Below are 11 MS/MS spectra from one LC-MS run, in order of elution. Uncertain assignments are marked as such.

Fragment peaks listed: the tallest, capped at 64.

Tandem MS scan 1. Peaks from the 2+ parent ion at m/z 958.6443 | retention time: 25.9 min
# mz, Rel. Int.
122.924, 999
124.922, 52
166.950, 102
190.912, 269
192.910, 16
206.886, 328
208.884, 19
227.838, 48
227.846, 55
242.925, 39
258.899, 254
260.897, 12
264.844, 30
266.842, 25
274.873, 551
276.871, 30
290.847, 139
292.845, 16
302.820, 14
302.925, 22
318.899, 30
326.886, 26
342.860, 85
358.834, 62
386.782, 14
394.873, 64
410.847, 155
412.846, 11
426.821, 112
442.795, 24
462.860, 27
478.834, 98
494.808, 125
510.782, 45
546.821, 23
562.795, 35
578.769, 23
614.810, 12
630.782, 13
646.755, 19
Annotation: no ion series assigned
Best hit: unidentified

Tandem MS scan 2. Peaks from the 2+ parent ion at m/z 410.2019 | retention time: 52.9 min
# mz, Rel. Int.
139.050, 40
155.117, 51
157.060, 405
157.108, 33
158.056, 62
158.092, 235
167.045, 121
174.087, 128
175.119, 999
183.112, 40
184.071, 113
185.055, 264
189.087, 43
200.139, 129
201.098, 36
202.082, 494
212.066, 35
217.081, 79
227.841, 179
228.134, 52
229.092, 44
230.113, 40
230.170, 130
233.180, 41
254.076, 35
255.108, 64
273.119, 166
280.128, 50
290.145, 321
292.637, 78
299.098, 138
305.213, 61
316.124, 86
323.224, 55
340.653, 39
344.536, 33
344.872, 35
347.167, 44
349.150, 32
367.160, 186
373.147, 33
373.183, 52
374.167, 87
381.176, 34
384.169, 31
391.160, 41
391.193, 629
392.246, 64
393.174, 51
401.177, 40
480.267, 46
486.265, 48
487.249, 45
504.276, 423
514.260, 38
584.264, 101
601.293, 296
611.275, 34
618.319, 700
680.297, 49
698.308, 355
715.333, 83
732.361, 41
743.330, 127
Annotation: no ion series assigned
Best hit: no peptide assigned

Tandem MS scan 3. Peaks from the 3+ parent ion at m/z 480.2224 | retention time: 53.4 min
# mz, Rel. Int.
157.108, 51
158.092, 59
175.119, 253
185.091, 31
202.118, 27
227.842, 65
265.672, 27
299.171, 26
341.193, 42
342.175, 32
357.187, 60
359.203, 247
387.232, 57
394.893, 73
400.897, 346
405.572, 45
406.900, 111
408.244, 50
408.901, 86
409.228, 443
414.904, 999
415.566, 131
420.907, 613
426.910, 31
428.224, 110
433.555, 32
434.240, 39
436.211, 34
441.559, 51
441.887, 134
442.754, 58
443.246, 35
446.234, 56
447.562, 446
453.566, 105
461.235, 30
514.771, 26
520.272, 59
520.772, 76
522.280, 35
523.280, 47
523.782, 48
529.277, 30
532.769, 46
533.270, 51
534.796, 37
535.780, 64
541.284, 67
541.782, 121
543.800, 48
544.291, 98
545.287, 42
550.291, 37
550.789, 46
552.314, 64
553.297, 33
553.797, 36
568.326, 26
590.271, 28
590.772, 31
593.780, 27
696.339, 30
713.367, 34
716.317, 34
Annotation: no ion series assigned
Best hit: none found

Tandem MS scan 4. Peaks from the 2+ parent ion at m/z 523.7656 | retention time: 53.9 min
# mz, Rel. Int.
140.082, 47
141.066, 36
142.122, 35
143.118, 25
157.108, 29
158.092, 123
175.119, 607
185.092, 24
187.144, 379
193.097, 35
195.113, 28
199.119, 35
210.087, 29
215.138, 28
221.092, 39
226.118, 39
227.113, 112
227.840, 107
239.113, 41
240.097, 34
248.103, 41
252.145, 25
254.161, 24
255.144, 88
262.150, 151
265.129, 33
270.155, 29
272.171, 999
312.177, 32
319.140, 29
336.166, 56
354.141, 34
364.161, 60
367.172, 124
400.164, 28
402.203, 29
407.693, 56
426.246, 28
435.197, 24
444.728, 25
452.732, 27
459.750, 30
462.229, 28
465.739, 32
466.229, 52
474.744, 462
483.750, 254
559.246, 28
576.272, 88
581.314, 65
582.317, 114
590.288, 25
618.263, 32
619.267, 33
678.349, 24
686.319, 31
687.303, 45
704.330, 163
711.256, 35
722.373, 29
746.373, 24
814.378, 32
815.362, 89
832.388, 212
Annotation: no ion series assigned
Best hit: no peptide assigned

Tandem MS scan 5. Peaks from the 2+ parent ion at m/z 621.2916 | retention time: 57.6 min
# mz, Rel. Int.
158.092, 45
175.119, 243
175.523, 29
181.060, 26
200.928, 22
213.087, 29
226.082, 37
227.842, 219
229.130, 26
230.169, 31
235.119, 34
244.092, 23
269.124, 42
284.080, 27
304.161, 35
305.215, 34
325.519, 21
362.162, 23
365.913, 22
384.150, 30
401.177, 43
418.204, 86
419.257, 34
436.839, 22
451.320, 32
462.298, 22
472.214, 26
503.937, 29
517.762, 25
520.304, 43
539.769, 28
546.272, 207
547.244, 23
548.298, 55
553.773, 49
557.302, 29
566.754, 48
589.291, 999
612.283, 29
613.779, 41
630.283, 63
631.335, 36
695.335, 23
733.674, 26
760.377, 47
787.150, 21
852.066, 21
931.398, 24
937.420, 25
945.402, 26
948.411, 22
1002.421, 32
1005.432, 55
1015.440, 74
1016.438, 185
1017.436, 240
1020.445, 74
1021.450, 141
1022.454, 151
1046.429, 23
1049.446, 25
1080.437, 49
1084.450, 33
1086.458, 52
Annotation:
175.119,y1
304.161,y2
418.204,y3
547.244,y4
419.257,b1
548.298,b2
695.335,b3
158.092,y1-NH3
401.177,y3-NH3
630.283,y5-CH4SO
631.335,b3-CH4SO
760.377,b4-CH4SO
1049.446,b6-H2O
520.304,a2
589.291,prec-CH4SO++
612.283,prec-H2O++
305.215,intact tag
Best hit: [+304.2071]-NEM[+15.9949]ENER, probability 90%

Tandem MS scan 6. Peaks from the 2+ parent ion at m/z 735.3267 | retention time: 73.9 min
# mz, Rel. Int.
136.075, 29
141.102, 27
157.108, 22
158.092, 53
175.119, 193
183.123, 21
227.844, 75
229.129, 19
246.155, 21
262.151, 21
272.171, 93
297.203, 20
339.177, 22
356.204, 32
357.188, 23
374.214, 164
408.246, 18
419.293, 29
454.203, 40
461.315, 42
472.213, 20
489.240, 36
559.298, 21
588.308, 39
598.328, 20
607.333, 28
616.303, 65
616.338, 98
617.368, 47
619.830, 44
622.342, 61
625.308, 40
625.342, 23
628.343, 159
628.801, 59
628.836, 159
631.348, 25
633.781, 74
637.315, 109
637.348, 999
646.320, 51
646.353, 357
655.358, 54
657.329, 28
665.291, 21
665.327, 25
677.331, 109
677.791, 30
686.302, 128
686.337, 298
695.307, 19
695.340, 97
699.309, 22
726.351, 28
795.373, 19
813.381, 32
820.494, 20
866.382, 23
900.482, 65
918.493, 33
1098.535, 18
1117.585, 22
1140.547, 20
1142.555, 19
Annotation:
175.119,y1
246.155,y2
374.214,y3
489.240,y4
588.308,y5
461.315,b1
157.108,y1-H2O
158.092,y1-NH3
229.129,y2-NH3
356.204,y3-H2O
357.188,y3-NH3
472.213,y4-NH3
657.329,y6-H3PO4
617.368,b3-H3PO4
686.337,prec-H3PO4++
Best hit: [+304.2071]-RSS[+79.9663]S[+79.9663]VDQAR, probability 50% or [+304.2071]-RS[+79.9663]SS[+79.9663]VDQAR, probability 40%
Positional isomers that this scan does not fully resolve.

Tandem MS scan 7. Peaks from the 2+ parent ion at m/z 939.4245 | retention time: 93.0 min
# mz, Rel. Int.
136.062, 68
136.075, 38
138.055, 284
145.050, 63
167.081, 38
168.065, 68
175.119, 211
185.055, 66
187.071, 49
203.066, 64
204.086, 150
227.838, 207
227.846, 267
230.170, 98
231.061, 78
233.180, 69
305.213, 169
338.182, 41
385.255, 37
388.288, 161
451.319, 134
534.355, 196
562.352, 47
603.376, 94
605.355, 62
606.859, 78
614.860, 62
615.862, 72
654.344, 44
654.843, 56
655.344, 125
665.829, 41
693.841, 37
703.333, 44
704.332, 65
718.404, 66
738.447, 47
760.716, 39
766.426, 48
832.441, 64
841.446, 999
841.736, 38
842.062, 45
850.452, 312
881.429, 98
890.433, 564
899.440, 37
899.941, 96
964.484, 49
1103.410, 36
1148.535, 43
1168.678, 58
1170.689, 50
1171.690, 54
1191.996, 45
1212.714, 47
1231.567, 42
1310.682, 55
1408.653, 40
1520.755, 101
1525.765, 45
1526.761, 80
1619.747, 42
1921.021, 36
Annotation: no ion series assigned
Best hit: no peptide assigned

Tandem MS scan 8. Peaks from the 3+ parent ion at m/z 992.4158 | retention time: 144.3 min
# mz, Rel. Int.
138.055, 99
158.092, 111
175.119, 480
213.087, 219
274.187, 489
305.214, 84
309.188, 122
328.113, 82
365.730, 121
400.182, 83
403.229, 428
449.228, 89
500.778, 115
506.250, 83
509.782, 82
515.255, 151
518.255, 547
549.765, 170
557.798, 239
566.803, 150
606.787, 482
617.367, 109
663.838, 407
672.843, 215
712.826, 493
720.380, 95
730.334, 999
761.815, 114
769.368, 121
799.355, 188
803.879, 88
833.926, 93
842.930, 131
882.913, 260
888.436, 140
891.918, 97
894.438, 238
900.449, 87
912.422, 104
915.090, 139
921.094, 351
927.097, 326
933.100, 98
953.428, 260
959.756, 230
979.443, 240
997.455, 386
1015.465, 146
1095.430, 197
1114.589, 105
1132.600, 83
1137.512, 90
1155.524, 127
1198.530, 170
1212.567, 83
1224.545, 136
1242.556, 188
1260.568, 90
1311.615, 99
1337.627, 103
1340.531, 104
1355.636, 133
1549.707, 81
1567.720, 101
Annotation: no ion series assigned
Best hit: none found

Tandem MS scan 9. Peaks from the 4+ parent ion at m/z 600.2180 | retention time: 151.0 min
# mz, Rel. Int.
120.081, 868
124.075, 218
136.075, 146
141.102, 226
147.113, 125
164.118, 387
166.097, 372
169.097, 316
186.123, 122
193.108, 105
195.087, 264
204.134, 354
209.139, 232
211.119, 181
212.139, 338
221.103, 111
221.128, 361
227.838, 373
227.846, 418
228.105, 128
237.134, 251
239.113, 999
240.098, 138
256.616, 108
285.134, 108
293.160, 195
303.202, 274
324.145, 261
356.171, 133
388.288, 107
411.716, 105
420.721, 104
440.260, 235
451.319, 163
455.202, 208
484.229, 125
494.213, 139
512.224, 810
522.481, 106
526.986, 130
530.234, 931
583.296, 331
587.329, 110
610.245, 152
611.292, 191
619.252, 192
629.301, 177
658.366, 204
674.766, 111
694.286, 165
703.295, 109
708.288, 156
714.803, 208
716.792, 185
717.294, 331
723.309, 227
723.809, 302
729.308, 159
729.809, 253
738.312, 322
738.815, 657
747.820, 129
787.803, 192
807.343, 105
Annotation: no ion series assigned
Best hit: unassigned

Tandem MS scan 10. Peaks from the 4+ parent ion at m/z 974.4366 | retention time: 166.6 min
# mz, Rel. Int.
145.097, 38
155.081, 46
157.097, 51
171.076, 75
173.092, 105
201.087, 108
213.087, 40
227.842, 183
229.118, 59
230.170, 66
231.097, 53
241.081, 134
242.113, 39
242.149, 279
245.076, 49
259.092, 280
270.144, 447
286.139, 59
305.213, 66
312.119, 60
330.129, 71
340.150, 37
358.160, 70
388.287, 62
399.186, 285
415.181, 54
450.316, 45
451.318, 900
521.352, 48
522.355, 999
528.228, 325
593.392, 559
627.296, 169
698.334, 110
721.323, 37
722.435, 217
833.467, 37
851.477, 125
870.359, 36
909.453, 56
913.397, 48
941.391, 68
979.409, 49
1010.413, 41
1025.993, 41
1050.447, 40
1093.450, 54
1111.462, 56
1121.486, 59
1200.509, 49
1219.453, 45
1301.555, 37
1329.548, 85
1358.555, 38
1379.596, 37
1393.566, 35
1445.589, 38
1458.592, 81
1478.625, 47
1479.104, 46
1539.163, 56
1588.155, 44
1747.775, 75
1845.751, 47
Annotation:
451.318,y1
522.355,y2
593.392,y3
722.435,y4
851.477,y5
1025.993,y17++
171.076,b2
270.144,b3
399.186,b4
528.228,b5
627.296,b6
698.334,b7
833.467,y5-H2O
242.149,a3
145.097,int TA-CO
155.081,int TA-H2O
157.097,int GV
173.092,int TA
201.087,int AE
213.087,int DP
229.118,int VE
231.097,int EE-CO
241.081,int EE-H2O
259.092,int EE
286.139,int GVE
312.119,int AEE-H2O
330.129,int AEE
340.150,int VEE-H2O
358.160,int VEE
415.181,int GVEE
305.213,intact tag
Best hit: [+42.0106]-AGVEEVAAS[+79.9663]GSHLNGDLDPDDREEGAASTAEEAAK[+304.2071], probability 45% or [+42.0106]-AGVEEVAASGS[+79.9663]HLNGDLDPDDREEGAASTAEEAAK[+304.2071], probability 40%
Positional isomers that this scan does not fully resolve.

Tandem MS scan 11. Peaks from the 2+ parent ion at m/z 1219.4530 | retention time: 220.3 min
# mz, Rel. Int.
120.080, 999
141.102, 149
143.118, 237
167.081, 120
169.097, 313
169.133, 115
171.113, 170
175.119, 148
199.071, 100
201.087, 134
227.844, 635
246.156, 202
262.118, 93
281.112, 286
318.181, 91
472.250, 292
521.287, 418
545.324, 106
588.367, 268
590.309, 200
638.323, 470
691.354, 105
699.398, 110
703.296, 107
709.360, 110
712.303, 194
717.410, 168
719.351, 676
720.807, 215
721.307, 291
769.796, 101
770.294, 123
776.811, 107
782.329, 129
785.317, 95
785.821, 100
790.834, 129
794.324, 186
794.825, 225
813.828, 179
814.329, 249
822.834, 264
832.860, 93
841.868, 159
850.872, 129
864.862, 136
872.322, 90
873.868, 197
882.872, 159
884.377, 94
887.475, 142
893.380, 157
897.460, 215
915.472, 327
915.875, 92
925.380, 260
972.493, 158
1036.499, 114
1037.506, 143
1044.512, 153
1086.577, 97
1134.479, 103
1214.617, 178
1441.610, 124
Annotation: no ion series assigned
Best hit: none found

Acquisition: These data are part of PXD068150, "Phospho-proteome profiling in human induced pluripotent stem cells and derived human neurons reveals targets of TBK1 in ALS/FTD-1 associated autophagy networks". The sample is from Homo sapiens. Proteins were proteolysed with trypsin. How were the ions fragmented? By HCD.